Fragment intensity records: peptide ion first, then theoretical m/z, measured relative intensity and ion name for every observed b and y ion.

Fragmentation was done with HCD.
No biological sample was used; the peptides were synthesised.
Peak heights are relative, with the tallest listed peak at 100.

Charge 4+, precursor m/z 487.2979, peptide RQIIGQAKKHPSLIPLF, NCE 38
(166.086,100) "y1",
(199.629,1) "b3^2+",
(256.171,1) "b4^2+",
(279.170,2) "y2",
(284.682,1) "b5^2+",
(285.167,4) "b2",
(348.711,1) "b6^2+",
(376.223,1) "y3",
(398.251,13) "b3",
(419.923,2) "b11^3+",
(448.277,2) "b8^2+",
(448.933,11) "b12^3+",
(460.278,1) "y12^3+",
(479.286,1) "y13^3+",
(486.628,33) "b13^3+",
(511.335,8) "b4",
(512.325,5) "b9^2+",
(524.323,14) "b14^3+",
(556.674,3) "b15^3+",
(568.357,7) "b5",
(580.854,6) "b10^2+",
(629.381,7) "b11^2+",
(672.897,4) "b12^2+",
(696.415,6) "b6",
(718.425,1) "y13^2+",
(729.439,13) "b13^2+",
(767.452,3) "b7",
(785.981,6) "b14^2+",
(786.476,6) "y7",
(834.507,1) "b15^2+",
(895.538,3) "y16^2+",
(895.547,3) "b8",
(1023.642,2) "b9",
(1160.701,1) "b10"

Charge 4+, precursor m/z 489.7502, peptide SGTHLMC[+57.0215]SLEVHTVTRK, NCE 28
(145.061,6) "b2",
(147.113,25) "y1",
(361.549,7) "y9^3+",
(371.222,21) "y6^2+",
(383.167,20) "b4",
(390.559,8) "y10^3+",
(394.165,6) "b7^2+",
(404.262,7) "y3",
(420.756,14) "y7^2+",
(443.903,17) "y11^3+",
(485.277,60) "y8^2+",
(496.251,31) "b5",
(503.330,9) "y4",
(541.819,59) "y9^2+",
(570.964,73) "y14^3+",
(585.336,100) "y10^2+",
(604.378,14) "y5",
(604.647,24) "y15^3+",
(623.654,84) "y16^3+",
(627.292,41) "b6",
(665.351,79) "y11^2+",
(730.871,19) "y12^2+",
(741.437,25) "y6",
(787.413,11) "y13^2+",
(840.505,8) "y7",
(874.355,7) "b8"

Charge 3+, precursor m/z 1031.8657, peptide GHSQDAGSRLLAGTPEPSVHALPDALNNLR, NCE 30
(175.119,8) "y1",
(195.088,16) "b2",
(282.120,4) "b3",
(525.205,9) "b5",
(597.305,4) "b12^2+",
(617.339,28) "y11^2+",
(625.815,3) "b13^2+",
(666.873,3) "y12^2+",
(676.339,11) "b14^2+",
(700.410,21) "y6",
(758.915,44) "y14^2+",
(789.387,16) "b16^2+",
(815.437,5) "y7",
(871.963,20) "y16^2+",
(881.429,8) "b18^2+",
(912.490,100) "y8",
(930.964,12) "b19^2+",
(950.997,5) "y18^2+",
(986.516,7) "y19^2+",
(999.493,35) "b20^2+",
(1025.574,41) "y9",
(1035.012,43) "b21^2+",
(1091.554,41) "b22^2+",
(1096.611,37) "y10",
(1122.565,4) "b11",
(1193.602,6) "b12",
(1197.594,9) "b24^2+",
(1233.670,28) "y11",
(1249.677,4) "y24^2+",
(1250.624,4) "b13",
(1285.196,9) "y25^2+",
(1342.709,5) "y26^2+",
(1351.671,15) "b14",
(1450.255,6) "y28^2+",
(1516.823,8) "y14",
(1577.767,18) "b16",
(1860.920,4) "b19"

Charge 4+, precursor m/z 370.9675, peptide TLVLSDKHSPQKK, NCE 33
(147.113,50) "y1",
(215.139,45) "b2",
(250.663,6) "y4^2+",
(275.208,47) "y2",
(294.179,7) "y5^2+",
(314.207,5) "b3",
(362.709,20) "y6^2+",
(389.888,2) "y10^3+",
(403.266,6) "y3",
(426.756,35) "y7^2+",
(484.270,18) "y8^2+",
(500.319,70) "y4",
(527.786,100) "y9^2+",
(584.328,85) "y10^2+",
(587.351,65) "y5",
(633.862,10) "y11^2+",
(724.410,56) "y6",
(852.505,9) "y7",
(967.532,6) "y8",
(1054.564,9) "y9"

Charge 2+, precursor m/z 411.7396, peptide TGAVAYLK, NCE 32
(147.113,35) "y1",
(159.076,100) "b2",
(230.114,45) "b3",
(260.197,40) "y2",
(297.186,4) "y5^2+",
(329.182,3) "b4",
(332.705,1) "y6^2+",
(423.260,33) "y3",
(494.297,65) "y4",
(563.282,1) "b6",
(593.366,50) "y5",
(664.403,44) "y6",
(721.424,67) "y7"